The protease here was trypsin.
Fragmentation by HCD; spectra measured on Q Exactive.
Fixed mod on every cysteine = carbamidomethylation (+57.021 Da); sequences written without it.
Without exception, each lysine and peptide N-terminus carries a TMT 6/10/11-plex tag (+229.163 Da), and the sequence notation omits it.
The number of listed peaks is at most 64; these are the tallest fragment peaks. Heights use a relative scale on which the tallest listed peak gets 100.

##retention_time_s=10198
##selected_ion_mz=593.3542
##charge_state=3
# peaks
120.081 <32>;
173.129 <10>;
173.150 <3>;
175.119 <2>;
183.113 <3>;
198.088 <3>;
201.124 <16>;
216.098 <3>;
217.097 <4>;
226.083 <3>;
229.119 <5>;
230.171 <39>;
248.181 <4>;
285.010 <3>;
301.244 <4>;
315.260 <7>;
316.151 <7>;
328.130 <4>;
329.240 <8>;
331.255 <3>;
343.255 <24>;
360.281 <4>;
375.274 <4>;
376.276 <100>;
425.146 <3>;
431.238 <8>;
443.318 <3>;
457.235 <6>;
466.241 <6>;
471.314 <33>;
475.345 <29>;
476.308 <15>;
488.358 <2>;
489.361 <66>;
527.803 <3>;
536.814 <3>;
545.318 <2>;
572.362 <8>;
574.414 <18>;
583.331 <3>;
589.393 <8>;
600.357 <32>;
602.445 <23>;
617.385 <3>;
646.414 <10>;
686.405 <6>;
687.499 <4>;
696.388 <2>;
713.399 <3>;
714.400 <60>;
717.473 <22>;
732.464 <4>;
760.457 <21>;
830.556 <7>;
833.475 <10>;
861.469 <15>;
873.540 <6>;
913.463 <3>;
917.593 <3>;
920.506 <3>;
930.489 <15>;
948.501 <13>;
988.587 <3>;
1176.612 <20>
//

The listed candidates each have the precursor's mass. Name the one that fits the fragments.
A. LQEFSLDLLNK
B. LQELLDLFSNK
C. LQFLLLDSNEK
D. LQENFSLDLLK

Best fit: D
The b and y ions that match come to 4 for A, 4 for B, 3 for C and 13 for D.

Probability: 99%
Ion assignments: 120.081: immonium F, 173.129: SL-CO internal, 183.113: SL-H2O internal, 201.124: SL internal, 229.119: LD internal, 230.171: whole tag, 315.260: a1, 316.151: SLD internal, 343.255: b1, 376.276: y1, 443.318: a2, 471.314: b2, 489.361: y2, 572.362: a3, 583.331: b3-NH3, 600.357: b3, 602.445: y3, 686.405: a4, 696.388: b4-H2O, 714.400: b4, 717.473: y4, 830.556: y5, 833.475: a5, 861.469: b5, 917.593: y6, 920.506: a6, 930.489: b6-H2O, 948.501: b6, 1176.612: b8
Probably mixed in: VFIGNLNTLVVK [z=3] - 475.345: y2, 476.308: b2, 574.414: y3, 589.393: b3, 646.414: b4, 687.499: y4, 760.457: b5, 873.540: b6